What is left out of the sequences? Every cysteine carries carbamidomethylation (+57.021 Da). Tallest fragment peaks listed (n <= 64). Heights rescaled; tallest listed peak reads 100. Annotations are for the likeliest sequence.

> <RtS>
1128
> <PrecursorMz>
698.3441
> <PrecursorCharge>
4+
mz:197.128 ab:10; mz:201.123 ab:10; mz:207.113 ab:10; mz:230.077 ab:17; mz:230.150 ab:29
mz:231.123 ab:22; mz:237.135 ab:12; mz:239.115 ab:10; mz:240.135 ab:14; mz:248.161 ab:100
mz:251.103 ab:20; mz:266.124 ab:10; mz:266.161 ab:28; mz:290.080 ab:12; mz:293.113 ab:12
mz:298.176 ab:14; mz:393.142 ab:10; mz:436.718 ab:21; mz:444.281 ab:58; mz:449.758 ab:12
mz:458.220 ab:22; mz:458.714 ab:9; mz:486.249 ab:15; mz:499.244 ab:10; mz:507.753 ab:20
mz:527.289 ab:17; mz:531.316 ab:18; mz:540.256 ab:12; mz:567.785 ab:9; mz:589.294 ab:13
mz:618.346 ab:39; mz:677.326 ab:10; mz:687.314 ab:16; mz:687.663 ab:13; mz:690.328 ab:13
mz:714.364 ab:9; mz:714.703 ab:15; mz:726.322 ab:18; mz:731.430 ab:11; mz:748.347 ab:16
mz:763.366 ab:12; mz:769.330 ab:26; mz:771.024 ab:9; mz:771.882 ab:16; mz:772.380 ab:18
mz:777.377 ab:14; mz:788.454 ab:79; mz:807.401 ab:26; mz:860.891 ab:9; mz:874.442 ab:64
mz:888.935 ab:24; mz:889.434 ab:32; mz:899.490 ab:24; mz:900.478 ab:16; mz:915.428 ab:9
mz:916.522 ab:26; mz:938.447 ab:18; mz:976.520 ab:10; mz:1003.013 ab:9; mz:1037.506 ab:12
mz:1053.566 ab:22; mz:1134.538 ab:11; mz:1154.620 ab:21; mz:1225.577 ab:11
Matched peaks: PV internal at 197.13, VT internal at 201.12, b(2) at 230.08, y(2)-H2O at 230.15, TH internal at 239.12, y(2) at 248.16, HQ internal at 266.12, y(5)²⁺ at 266.16, CE internal at 290.08, YE internal at 293.11, PVT internal at 298.18, b(3) at 393.14, y(4) at 444.28, y(9)-H2O²⁺ at 449.76, b(7)²⁺ at 458.22, b(8)-NH3²⁺ at 499.24, b(8)²⁺ at 507.75, y(10)²⁺ at 527.29, y(5) at 531.32, y(6) at 618.35, b(17)³⁺ at 687.31, y(19)³⁺ at 714.36, y(19)³⁺+i at 714.70, y(7) at 731.43, y(14)-NH3²⁺ at 763.37, y(14)²⁺ at 771.88, y(14)²⁺+i at 772.38, y(8) at 788.45, y(15)²⁺ at 807.40, b(14)-NH3²⁺ at 860.89, y(16)²⁺ at 888.94, y(16)²⁺+i at 889.43, y(9)-NH3 at 899.49, b(7) at 915.43, y(10) at 1053.57, y(11) at 1154.62
Candidates, best first:
#1 [Carbamyl]-ADYEKHKVYACEVTHQGLSSPVTK [confident]
Molecular formula: C121H188N34O40S
Error: +1.1 ppm
Share of listed intensity explained: 64%

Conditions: Material from Homo sapiens was analysed. The sample: material: lung tissue; clinical group: lung squamous cell carcinoma tumor; method: label-free LC-MS/MS, Q Exactive, basic reversed-phase fractionation; fraction: bRPLC fraction 05. Digestion protease: trypsin. The method of fragmentation was HCD.